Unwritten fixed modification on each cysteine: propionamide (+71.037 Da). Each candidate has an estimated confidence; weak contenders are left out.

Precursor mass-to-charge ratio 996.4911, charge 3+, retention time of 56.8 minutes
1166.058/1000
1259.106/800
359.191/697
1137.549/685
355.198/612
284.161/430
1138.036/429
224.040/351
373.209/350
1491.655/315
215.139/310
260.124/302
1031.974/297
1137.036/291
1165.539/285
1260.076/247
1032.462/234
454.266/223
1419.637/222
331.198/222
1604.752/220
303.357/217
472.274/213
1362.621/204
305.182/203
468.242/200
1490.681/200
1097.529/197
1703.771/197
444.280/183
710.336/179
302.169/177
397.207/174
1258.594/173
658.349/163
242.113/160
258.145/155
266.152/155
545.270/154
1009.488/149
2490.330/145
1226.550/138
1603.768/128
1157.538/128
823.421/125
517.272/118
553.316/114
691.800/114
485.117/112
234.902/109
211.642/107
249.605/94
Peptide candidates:
1. ITSAVWGPLGECVIAGHESGELNQYSAK - 99%
Elemental formula: C131H203N35O43S; Monoisotopic mass: 2986.4495 Da; Matched intensity: 51%; Bond coverage: 16 of 27; Taxon: Mus musculus; Precursor neutral mass: 2986.451 Da; Order not fixed by the main ion series: I1-T2, P8-L9, G10-V13, H17-S19, G20-E21, N23-Q24, S26-K28
Explained peaks:
m/z 215.139: b2
m/z 242.113: TSA-H2O internal
m/z 258.145: SAV internal
m/z 260.124: TSA internal
m/z 284.161: b3-H2O
m/z 302.169: b3
m/z 305.182: y3
m/z 355.198: b4-H2O
m/z 359.191: TSAV internal
m/z 373.209: b4
m/z 397.207: PLGE internal
m/z 444.280: a5
m/z 454.266: b5-H2O
m/z 468.242: y4
m/z 472.274: b5
m/z 658.349: b6
m/z 710.336: y6
m/z 823.421: y7
m/z 1009.488: y9
m/z 1031.974: y19(2+)
m/z 1137.036: y21(2+)
m/z 1165.539: y22(2+)
m/z 1258.594: y23(2+)
m/z 1362.621: y12
m/z 1419.637: y13
m/z 1490.681: y14
m/z 1603.768: y15

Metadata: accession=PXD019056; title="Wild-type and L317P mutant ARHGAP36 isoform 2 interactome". Origin (species): Mus musculus. The sample: strain: NIH-3T3; material: fibroblast cells; treatment: retroviral transduction of ARHGAP36-LAP; time: 24 hours after transduction; medium: DMEM with 10% calf serum; extract: LAP tandem affinity purification (anti-GFP and S-protein beads), on-bead digest. The protein sample was treated with trypsin for digestion.